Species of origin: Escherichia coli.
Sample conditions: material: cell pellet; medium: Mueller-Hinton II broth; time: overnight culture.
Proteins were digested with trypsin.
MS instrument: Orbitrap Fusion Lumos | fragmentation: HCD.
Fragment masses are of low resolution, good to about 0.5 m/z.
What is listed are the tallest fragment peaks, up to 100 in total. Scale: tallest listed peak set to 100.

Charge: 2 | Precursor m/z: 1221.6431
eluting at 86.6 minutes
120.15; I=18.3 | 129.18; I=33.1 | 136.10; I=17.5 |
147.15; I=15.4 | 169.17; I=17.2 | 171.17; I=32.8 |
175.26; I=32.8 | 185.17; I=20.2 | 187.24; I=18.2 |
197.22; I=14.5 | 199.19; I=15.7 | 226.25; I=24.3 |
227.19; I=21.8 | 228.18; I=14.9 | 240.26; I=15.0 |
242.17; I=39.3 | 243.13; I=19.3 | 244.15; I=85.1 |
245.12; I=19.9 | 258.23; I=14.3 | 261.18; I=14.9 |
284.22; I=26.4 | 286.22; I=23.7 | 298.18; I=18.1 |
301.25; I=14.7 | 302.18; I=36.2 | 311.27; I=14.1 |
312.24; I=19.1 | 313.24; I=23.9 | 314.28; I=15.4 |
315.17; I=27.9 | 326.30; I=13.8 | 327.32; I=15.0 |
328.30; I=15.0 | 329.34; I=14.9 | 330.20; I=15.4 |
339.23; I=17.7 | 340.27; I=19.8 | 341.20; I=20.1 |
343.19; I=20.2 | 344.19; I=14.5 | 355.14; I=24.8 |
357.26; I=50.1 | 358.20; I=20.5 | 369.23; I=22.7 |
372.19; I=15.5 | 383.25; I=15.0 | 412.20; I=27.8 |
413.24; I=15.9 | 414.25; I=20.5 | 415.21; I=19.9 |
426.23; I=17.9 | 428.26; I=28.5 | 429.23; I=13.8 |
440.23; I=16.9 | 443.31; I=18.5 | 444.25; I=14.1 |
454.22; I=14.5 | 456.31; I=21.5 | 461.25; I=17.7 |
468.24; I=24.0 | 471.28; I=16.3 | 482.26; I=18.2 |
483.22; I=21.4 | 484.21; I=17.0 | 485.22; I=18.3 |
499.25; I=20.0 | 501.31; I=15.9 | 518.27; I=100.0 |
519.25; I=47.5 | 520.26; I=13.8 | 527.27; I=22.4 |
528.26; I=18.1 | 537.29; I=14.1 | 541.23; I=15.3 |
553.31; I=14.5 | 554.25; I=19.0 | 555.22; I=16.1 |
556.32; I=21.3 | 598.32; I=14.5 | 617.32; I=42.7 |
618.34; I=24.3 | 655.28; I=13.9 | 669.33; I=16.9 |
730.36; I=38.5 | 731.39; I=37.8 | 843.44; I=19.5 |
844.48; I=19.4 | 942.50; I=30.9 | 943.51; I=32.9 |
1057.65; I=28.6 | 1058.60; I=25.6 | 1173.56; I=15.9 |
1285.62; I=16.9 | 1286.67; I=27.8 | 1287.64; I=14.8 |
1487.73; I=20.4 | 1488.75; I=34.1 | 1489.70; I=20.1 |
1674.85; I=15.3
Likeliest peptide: unknown